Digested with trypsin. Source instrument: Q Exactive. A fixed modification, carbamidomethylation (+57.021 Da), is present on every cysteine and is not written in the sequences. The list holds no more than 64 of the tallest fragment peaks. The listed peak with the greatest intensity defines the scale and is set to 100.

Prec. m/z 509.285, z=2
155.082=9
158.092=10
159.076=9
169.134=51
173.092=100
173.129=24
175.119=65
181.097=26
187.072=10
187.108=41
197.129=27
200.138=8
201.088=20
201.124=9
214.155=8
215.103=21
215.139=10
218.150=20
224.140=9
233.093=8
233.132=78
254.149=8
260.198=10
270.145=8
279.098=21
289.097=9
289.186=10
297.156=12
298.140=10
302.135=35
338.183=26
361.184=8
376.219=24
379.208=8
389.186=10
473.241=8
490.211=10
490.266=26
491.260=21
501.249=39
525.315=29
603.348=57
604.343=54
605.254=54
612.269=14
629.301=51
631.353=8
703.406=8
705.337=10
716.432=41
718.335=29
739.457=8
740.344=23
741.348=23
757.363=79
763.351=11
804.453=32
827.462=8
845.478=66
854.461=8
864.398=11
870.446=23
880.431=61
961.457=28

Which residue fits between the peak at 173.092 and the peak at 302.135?
The interval measures 129.043 and matches glutamate (E), residue mass 129.043.

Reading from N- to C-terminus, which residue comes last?
Lysine, K.

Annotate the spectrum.
218.150: y2; 289.186: y3; 376.219: y4; 490.266: y5; 603.348: y6; 716.432: y7; 845.478: y8; 173.092: b2; 302.135: b3; 200.138: y2-H2O; 201.124: y2-NH3; 473.241: y5-NH3; 827.462: y8-H2O; 155.082: b2-H2O

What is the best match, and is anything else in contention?
1. TAELLNSAAK (0.99)

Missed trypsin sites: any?
Count: 0.

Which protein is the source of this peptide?
Dehydrogenase E1 component domain-containing protein (THAPSDRAFT_16169, B8C5Q0, Thalassiosira pseudonana), residues 174 to 183.